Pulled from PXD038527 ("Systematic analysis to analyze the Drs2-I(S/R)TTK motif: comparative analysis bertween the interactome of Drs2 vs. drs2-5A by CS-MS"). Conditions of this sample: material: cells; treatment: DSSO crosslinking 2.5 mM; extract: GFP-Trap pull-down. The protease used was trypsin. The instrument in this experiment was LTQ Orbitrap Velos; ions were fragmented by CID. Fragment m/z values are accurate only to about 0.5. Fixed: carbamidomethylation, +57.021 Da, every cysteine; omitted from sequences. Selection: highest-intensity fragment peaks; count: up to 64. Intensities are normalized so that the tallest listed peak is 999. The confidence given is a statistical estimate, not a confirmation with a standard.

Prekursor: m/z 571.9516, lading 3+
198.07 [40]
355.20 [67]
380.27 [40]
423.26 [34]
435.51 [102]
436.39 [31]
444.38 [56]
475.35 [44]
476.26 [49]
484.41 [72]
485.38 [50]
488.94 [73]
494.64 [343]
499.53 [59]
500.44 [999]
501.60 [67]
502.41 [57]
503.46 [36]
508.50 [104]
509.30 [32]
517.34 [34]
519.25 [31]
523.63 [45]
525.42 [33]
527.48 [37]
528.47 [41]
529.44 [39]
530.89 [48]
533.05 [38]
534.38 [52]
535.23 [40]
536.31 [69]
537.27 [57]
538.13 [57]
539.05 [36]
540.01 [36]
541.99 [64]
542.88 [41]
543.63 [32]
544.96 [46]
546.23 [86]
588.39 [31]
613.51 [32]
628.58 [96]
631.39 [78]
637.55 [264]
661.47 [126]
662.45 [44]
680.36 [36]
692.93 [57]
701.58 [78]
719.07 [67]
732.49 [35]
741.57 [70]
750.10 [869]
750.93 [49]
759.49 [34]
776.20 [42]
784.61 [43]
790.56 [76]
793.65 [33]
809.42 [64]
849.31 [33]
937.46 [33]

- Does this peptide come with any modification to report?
  No, none.

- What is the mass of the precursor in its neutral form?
  1712.833 Da, i.e. (m/z − 1.00728) × 3.

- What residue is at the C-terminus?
  Lysine, written K.

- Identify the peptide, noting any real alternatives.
  QSPQEQEQKQENLK
Match probability: 99%

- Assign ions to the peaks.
  * 500.44 = y12(3+)
* 750.10 = y12(2+)
* 494.64 = y12-H2O(3+) or y12-NH3(3+)
* 637.55 = y10(2+)
* 508.50 = y8(2+)
* 435.51 = y7-H2O(2+)
* 628.58 = y10-H2O(2+)
* 631.39 = y5
* 759.49 = y6

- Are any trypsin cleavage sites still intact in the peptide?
  1 altogether: after K9.

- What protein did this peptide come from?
  High-affinity glutamine permease (GNP1, P48813), residues 133 to 146.

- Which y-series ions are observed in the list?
  y5, y6, y8, y10 and y12.